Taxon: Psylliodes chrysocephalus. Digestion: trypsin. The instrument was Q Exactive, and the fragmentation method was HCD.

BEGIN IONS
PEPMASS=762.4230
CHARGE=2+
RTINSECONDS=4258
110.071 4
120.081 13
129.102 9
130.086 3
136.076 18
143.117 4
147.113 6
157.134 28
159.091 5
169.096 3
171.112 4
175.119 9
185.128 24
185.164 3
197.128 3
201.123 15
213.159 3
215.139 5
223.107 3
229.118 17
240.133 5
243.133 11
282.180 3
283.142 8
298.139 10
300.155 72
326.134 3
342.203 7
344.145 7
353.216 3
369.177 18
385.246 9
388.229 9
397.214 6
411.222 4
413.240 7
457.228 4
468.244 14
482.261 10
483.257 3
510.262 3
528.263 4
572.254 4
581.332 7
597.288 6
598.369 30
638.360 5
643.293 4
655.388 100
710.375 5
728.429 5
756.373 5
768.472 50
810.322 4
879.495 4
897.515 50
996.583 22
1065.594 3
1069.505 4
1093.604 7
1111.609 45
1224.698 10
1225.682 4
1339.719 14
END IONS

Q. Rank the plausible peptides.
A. ALDLS(fo)VEIGPLGGVR
Match probability: 90%

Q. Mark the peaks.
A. IG-CO internal (143.12), a2 (157.13), IG internal (171.11), y1 (175.12), b2 (185.13), LD-CO internal (201.12), EI-CO internal (215.14), LD internal (229.12), EI internal (243.13), b3 (300.16), DLS(fo)-H2O internal (326.13), LDL internal (342.20), DLS(fo) internal (344.15), a4 (385.25), y4 (388.23), b4 (413.24), LDLS(fo) internal (457.23), b5 (528.26), y6 (598.37), y7-NH3 (638.36), y7 (655.39), b7 (756.37), y8 (768.47), y9-H2O (879.50), y9 (897.52), y10 (996.58), y11-H2O (1093.60), y11 (1111.61), y12 (1224.70), y13 (1339.72)